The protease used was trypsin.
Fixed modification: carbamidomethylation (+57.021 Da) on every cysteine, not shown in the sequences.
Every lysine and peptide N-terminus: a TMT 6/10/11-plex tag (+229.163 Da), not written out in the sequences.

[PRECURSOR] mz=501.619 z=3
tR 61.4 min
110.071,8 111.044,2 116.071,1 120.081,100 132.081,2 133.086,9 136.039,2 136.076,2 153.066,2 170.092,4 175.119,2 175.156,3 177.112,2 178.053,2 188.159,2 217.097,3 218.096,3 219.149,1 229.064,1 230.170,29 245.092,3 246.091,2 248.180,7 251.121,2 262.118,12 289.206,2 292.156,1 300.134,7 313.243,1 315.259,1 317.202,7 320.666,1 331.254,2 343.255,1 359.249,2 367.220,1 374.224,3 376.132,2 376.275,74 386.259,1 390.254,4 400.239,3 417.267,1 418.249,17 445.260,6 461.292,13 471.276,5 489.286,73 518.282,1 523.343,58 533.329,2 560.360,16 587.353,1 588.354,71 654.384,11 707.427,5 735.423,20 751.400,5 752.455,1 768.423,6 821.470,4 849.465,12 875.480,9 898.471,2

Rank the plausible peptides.
STAVFNMFK
Probability: 0.99

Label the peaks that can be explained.
376.275	y1 +K
523.343	y2 +F
654.384	y3 +M
768.423	y4 +N
317.202	b1 +S
418.249	b2 +T
489.286	b3 +A
588.354	b4 +V
735.423	b5 +F
849.465	b6 +N
359.249	y1-NH3
751.400	y4-NH3
898.471	y5-NH3
400.239	b2-H2O
471.276	b3-H2O
289.206	a1
390.254	a2
461.292	a3
560.360	a4
707.427	a5
821.470	a6
218.096	internal NM-CO
246.091	internal NM
262.118	internal FN
120.081	immonium F
230.170	cleaved tag

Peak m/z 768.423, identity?
m/z 768.423 is due to y4, that is, the last 4 residues (NMFK), charge 1+.

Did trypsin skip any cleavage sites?
None were missed.

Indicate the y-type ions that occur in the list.
y1, y2, y3 and y4.